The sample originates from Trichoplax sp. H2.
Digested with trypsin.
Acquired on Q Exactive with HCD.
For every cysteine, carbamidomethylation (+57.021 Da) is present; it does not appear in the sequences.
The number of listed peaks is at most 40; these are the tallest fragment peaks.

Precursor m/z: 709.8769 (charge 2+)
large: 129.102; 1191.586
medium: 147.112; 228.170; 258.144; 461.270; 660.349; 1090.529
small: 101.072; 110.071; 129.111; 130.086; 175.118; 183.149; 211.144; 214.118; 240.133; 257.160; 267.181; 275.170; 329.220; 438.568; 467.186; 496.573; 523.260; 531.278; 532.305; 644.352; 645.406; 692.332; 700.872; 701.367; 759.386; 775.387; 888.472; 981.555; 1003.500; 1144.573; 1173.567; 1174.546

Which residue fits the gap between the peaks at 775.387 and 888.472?
The gap amounts to 113.085; the matching residue is leucine or isoleucine (L/I) at residue mass 113.084.

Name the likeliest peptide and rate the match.
VKTSDIDQASVQK
P(correct): 99%

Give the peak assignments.
101.072 -> imm(Q), 129.102 -> y1-H2O, 130.086 -> y1-NH3, 147.112 -> y1, 211.144 -> b2-NH3, 228.170 -> b2, 257.160 -> y2-H2O, 258.144 -> y2-NH3, 275.170 -> y2, 329.220 -> b3, 461.270 -> y4, 523.260 -> b10++, 531.278 -> b5, 532.305 -> y5, 644.352 -> b6, 660.349 -> y12++, 700.872 -> p-H2O++, 701.367 -> p-NH3++, 759.386 -> b7, 775.387 -> y7, 888.472 -> y8, 1003.500 -> y9, 1090.529 -> y10, 1144.573 -> b11, 1173.567 -> y11-H2O, 1174.546 -> y11-NH3, 1191.586 -> y11